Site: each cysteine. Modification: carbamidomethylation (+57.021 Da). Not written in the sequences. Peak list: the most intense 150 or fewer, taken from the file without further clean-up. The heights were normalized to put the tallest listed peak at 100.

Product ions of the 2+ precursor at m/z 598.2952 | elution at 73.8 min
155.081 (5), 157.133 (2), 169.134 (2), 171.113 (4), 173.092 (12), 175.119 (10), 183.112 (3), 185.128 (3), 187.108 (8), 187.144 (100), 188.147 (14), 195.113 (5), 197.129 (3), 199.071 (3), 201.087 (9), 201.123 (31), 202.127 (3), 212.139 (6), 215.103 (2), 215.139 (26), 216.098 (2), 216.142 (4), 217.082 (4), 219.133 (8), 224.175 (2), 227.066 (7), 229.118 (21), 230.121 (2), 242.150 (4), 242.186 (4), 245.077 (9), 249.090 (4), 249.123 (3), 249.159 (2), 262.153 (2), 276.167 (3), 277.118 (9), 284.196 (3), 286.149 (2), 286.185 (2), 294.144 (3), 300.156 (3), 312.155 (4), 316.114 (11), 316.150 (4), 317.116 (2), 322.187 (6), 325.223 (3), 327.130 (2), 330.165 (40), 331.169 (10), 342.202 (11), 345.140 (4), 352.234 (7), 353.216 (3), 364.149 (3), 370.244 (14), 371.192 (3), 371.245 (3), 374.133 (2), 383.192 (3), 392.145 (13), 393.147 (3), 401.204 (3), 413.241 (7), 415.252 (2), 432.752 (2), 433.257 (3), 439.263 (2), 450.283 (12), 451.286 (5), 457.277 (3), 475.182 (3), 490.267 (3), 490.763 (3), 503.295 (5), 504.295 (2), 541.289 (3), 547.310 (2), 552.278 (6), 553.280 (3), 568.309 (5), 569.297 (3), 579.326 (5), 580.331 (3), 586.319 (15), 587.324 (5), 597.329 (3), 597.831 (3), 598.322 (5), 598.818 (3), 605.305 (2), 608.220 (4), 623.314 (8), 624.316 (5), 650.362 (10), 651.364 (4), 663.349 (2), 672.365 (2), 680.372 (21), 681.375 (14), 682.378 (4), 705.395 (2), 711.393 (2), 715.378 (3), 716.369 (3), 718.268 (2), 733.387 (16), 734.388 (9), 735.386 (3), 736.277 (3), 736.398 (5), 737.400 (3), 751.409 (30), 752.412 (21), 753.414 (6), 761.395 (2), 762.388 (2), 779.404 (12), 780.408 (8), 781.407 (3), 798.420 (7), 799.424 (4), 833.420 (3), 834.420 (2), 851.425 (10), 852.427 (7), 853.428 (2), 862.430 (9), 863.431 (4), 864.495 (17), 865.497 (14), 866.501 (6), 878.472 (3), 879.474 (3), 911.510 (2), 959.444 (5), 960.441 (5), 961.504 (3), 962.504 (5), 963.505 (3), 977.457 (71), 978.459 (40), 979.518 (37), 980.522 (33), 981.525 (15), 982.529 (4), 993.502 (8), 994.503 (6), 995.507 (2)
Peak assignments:
  219.133 y2+ +LS
  242.186 b2+ +KL
  370.244 b3+ +Q
  457.277 b4+ +S
  586.319 b5+ +E
  733.387 b6+ +F
  862.430 b7+ +E
  977.457 b8+ +D
  201.123 y2-H2O+
  316.150 y3-H2O+
  224.175 b2-H2O+
  352.234 b3-H2O+
  353.216 b3-NH3+
  439.263 b4-H2O+
  568.309 b5-H2O+
  569.297 b5-NH3+
  715.378 b6-H2O+
  959.444 b8-H2O+
  705.395 a6+
  327.130 int(QSE-H2O)
  345.140 int(QSE)
  364.149 int(SEF)
  374.133 int(FED-H2O)
  392.145 int(FED)
  202.127 y2-H2O+ isotope
  371.245 b3+ isotope
  393.147 int(FED) isotope
  587.324 b5+ isotope
  734.388 b6+ isotope
  735.386 b6+ 2nd isotope
  863.431 b7+ isotope
  960.441 b8-H2O+ isotope
  978.459 b8+ isotope
Peptide matches:
- KLQSEFEDLS - almost certain
PTMs: none
Theoretical neutral mass: 1194.5768 Da
From protein: Guanylate kinase (gmk, Q5LS25)
Protein positions: 204-213
Organism: Ruegeria pomeroyi
Precursor neutral mass: 1194.576 Da
Likely also present: AEDVEFSLQR [z=2] - y1+ 175.119, b2+ 201.087, b3+ 316.114, y4+ 503.295, y5+ 650.362, y6+ 779.404, y7+ 878.472, y8+ 993.502

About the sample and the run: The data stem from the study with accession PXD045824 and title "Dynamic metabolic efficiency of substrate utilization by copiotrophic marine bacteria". The study covers Alteromonas macleodii and Ruegeria pomeroyi DSS-3. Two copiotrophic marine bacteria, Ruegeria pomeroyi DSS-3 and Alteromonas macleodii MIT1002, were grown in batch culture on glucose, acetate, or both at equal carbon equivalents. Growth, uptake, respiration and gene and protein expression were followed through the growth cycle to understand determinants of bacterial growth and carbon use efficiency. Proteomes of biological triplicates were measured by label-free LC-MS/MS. Experimental condition: strain: DSS-3; material: cells; medium: glucose + acetate. The proteins had been digested by trypsin. The instrument was Orbitrap Fusion.